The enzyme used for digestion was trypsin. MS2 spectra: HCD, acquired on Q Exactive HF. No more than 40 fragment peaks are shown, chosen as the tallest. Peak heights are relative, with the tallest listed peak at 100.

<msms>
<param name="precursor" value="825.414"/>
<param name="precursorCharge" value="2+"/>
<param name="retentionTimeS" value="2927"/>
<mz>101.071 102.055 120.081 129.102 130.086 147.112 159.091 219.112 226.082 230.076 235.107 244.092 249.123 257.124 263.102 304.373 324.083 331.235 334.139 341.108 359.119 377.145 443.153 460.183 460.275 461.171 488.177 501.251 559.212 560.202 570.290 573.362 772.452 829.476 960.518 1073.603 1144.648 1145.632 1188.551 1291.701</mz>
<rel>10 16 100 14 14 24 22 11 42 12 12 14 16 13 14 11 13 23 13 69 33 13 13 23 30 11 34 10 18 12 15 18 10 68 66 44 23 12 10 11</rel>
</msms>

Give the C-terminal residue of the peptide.
The residue is lysine (K).

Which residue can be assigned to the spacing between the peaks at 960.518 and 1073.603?
The distance between the peaks is 113.085, which fits the residue mass of leucine or isoleucine (L/I), 113.084.

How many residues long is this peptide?
Length: 15 residues.

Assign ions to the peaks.
147.11 y1, 331.24 y3, 460.28 y4, 573.36 y5, 772.45 y7, 829.48 y8, 960.52 y9, 1073.60 y10, 1144.65 y11, 1291.70 y12, 244.09 b2, 359.12 b3, 129.10 y1-H2O, 130.09 y1-NH3, 226.08 b2-H2O, 341.11 b3-H2O, 488.18 b4-H2O, 559.21 b5-H2O, 560.20 b5-NH3, 102.06 a1, 219.11 int FA, 230.08 int ND, 235.11 int DF-CO, 257.12 int GAQ, 263.10 int DF, 334.14 int DFA, 377.15 int NDF, 101.07 immonium Q, 120.08 immonium F

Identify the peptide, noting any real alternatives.
* ENDFALMGAQIEALK	near certain

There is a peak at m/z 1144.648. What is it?
At m/z 1144.648: y11, corresponding to the last 11 residues (ALMGAQIEALK), charge 1+.

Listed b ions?
b2 and b3.

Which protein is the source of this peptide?
Phosphoribulokinase (PCOR1329_LOCUS57374, A0ABN9VHB7, Prorocentrum cordatum), residues 226 to 240; it is shared, with other genes numbering 6.